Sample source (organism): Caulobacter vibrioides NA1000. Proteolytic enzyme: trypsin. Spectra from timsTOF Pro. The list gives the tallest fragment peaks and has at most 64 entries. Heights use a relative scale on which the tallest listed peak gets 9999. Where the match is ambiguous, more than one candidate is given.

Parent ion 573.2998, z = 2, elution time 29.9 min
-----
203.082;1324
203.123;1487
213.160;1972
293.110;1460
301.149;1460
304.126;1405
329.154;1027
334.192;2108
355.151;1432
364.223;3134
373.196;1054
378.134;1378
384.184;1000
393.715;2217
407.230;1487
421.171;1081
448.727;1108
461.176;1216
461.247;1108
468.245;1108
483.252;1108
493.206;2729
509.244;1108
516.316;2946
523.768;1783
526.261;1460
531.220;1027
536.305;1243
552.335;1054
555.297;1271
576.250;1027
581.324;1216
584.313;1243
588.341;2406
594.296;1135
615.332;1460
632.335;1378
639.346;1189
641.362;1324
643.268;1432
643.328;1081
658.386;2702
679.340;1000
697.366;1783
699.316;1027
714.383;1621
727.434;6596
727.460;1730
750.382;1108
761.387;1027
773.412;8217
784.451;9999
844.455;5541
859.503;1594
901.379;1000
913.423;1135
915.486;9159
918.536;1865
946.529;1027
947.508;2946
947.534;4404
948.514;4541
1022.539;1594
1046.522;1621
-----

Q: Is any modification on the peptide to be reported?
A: The answer is no.

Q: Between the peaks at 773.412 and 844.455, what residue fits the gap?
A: The residue matching the gap of 71.043 is alanine (A), residue mass 71.037.

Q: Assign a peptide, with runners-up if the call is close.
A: VMAADAAELVR - 99%

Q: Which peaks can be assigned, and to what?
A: {"y4": 516.316, "y6": 658.386, "y7": 773.412, "y8": 844.455, "y9": 915.486, "y10": 1046.522, "y10++": 523.768, "b4": 373.196, "y6-NH3": 641.362, "a2": 203.123}